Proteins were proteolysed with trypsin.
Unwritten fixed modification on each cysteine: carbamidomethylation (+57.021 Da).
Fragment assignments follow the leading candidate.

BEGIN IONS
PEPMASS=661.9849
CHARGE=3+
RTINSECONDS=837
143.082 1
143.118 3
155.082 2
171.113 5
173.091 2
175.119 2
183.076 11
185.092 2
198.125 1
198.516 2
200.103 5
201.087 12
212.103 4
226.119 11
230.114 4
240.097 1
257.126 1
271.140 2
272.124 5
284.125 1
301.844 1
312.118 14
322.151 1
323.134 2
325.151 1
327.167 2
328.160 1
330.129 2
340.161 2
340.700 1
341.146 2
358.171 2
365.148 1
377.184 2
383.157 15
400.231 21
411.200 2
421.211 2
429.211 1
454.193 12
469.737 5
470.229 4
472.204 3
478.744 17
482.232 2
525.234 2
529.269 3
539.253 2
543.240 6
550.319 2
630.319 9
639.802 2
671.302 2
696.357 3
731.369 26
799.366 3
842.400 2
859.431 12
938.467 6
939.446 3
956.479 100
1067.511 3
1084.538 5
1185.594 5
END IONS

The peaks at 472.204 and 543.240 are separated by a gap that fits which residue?
The gap comes to 71.036. The residue that fits is alanine (A), residue mass 71.037.

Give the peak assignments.
int(AA) = 143.082 | a2 = 173.091 | y1 = 175.119 | b2-H2O = 183.076 | int(QP-CO) = 198.125 | int(AQ) = 200.103 | b2 = 201.087 | int(QT-H2O) = 212.103 | int(QP) = 226.119 | int(QT) = 230.114 | int(QQ) = 257.126 | int(AAQ) = 271.140 | int(AEA) = 272.124 | b3-H2O = 312.118 | int(TQP) = 327.167 | int(AQQ) = 328.160 | b3 = 330.129 | int(QQT-H2O) = 340.161 | int(QQT) = 358.171 | b4-H2O = 383.157 | y3 = 400.231 | y7-H2O++ = 421.211 | int(AQQT) = 429.211 | b5-H2O = 454.193 | y8-H2O++ = 469.737 | y8-NH3++ = 470.229 | b5 = 472.204 | y8++ = 478.744 | b6-H2O = 525.234 | y4 = 529.269 | b6 = 543.240 | y5 = 630.319 | b7 = 671.302 | y6 = 731.369 | b8 = 799.366 | y7-NH3 = 842.400 | y7 = 859.431 | y8-H2O = 938.467 | y8-NH3 = 939.446 | y8 = 956.479 | y9-NH3 = 1067.511 | y9 = 1084.538 | y10 = 1185.594

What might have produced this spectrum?
EAEAAAQQTQPQTTEPQR
Reliability: 99%

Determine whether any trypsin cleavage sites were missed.
None.